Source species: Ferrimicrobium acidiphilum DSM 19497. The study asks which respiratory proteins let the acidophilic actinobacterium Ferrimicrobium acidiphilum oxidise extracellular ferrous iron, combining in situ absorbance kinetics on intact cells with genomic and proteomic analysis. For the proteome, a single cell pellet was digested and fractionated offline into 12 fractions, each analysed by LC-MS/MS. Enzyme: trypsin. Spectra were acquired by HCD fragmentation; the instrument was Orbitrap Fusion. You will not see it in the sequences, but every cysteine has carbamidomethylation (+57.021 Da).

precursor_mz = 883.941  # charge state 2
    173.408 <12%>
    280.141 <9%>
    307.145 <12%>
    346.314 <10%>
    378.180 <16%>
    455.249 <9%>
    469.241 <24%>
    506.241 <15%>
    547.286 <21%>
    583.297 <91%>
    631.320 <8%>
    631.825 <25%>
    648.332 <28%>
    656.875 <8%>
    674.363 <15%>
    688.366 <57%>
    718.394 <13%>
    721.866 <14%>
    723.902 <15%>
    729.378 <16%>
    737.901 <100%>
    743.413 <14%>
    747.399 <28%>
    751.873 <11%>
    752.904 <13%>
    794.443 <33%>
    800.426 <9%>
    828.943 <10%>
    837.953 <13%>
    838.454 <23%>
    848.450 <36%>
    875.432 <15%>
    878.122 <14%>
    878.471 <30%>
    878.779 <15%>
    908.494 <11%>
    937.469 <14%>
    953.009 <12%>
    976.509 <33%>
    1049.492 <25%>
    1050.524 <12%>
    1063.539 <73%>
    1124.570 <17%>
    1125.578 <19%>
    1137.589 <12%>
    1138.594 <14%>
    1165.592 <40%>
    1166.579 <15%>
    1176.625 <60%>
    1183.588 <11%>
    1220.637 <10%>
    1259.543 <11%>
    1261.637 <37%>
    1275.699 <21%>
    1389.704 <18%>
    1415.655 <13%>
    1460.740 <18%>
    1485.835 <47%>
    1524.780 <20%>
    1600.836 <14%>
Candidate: SRFQ(+0.98)ELTADLVQACK, probability 45%
Neutral mass: 1765.867 Da
Peak labels: b11 = 1261.64 | b9 = 1049.49 | b12 = 1389.70 | b13 = 1460.74 | y3 = 378.18 | parent-NH3++ = 875.43 | y4 = 506.24 | b13-H2O++ = 721.87 | y6 = 718.39 | y2 = 307.15 | b11++ = 631.32